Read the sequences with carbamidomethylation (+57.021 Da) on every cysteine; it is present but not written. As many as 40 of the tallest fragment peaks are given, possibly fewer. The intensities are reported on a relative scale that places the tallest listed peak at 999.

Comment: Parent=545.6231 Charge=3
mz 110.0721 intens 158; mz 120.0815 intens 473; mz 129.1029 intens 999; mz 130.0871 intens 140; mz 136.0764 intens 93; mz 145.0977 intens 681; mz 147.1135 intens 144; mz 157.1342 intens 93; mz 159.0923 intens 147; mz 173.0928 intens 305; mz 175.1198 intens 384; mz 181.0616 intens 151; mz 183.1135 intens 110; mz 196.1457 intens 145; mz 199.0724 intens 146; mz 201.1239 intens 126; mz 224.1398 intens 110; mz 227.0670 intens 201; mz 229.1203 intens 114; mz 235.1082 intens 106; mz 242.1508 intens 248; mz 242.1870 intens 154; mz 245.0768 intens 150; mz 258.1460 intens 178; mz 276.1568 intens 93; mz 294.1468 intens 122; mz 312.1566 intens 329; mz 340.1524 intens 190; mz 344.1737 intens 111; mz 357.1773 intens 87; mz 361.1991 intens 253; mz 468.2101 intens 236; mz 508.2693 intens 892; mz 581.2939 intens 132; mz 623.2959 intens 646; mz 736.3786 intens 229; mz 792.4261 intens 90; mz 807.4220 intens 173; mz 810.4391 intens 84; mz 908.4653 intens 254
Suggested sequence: [Acetyl]-GGDLITKTALDFWR
Reliability: 99%
Molecular formula: C75H115N19O22
Error: +0.6 ppm
Matched intensity: 53%
Bond coverage: 7 of 13
Species: Homo sapiens
Residues whose order the peaks leave open: G1-K7
Fragment ions:
imm F	120.0815
int TA-CO	145.0977
imm W	159.0923
int TA	173.0928
y1	175.1198
int DL-CO	201.1239
int DL	229.1203
y2-NH3	344.1737
y2	361.1991
y3	508.2693
b6-H2O	581.2939
y4	623.2959
y5	736.3786
y6	807.4220
b8-H2O	810.4391
y7	908.4653

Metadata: Sample origin: Homo sapiens. Fragmented by HCD.